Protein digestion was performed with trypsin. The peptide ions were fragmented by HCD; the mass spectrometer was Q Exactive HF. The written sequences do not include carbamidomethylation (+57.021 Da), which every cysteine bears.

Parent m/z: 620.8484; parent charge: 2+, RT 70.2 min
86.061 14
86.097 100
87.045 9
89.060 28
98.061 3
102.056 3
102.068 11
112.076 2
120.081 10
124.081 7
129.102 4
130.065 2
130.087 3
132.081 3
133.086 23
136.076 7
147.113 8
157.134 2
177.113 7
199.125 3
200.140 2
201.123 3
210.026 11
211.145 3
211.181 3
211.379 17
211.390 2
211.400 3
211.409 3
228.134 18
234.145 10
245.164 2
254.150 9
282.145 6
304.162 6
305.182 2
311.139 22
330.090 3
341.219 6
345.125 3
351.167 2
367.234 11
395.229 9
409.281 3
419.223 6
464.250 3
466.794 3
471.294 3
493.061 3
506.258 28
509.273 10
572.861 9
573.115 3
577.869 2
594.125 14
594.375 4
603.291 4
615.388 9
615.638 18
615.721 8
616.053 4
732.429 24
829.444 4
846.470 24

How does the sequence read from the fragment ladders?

With m/z 620.8484 and charge 2+, the precursor has a neutral mass of 1239.682 Da.

Start at 19.018 (water plus a proton) and follow the y series from the C-terminus:
y1 147.113: +128.095 = K
y2 234.145: +87.032 = S
y3 305.182: +71.037 = A
y4 419.223: +114.041 = N
y5 506.258: +87.035 = S
y7 732.429: +226.171 = perhaps L/I + L/I
y8 846.470: +114.041 = N
Between the last y ion and the whole peptide (MH+): 394.22 = a stretch of undetermined residues

b ions in order from the N-terminus, measured from a proton (1.007):
b(n) 282.145: +281.138 = a stretch of undetermined residues
b(n) 395.229: +113.084 = L/I
b(n) 509.273: +114.044 = N

Result: (281.138 Da)LN(226.171 Da)SNASK, incomplete where a mass is shown. Each L may be isoleucine.

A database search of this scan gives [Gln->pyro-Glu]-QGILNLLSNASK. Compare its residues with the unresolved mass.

[Gln->pyro-Glu]-QGI accounts for the 281.138 gap (calc. 281.138).
LL accounts for the 226.171 gap (calc. 226.168).
Whole peptide: calculated 1239.682 Da, measured 1239.682.

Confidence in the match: 0.99
Marked peaks: 86.097: Imm-L/I; 506.258: y5; 732.429: y7; 846.470: y8; 228.134: LN internal; 367.234: a4; 509.273: b5; 234.145: y2; 254.150: a3; 395.229: b4; 147.113: y1; 341.219: ILN internal; 282.145: b3; 419.223: y4; 829.444: y8-NH3; 129.102: y1-H2O; 130.087: y1-NH3; 201.123: LS internal; 305.182: y3; 200.140: LN-CO internal